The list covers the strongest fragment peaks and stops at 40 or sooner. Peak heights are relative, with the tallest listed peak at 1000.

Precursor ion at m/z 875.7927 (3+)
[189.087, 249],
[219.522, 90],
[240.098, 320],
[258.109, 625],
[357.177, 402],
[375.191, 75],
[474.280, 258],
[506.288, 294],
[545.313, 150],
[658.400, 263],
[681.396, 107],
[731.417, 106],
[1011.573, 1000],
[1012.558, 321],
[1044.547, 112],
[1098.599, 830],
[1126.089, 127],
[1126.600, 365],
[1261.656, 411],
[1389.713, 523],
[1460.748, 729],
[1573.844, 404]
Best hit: TSSVYGSLASVLAQYSPQQLAGK(gg)R 99%
Chemical formula: C114H185N33O38; Theoretical neutral mass: 2624.3558 Da; Intensity explained: 83%; Bonds covered: 12 of 23; Protein's organism: Mus musculus; Measured neutral mass: 2624.356 Da; Residues the ladder does not order: T1-S2, S3-V4, G6-V11, P17-Q19, G22-R24
Fragment ions: {"474.280": "y3", "545.313": "y4", "658.400": "y5", "1011.573": "y8", "506.288": "y8^2", "1098.599": "y9", "1261.656": "y10", "1389.713": "y11", "1460.748": "y12", "1573.844": "y13", "1044.547": "y19^2", "1126.089": "y20^2", "189.087": "b2", "375.191": "b4", "258.109": "b3-H2O", "357.177": "b4-H2O"}

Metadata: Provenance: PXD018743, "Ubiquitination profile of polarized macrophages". The sample under study is from Mus musculus. Recorded for this sample: material: macrophages; treatment: interleukin-4; extract: K-ε-GG ubiquitin remnant peptide enrichment. Enzyme used for proteolysis: trypsin. Instrument = Q Exactive; fragmentation = HCD.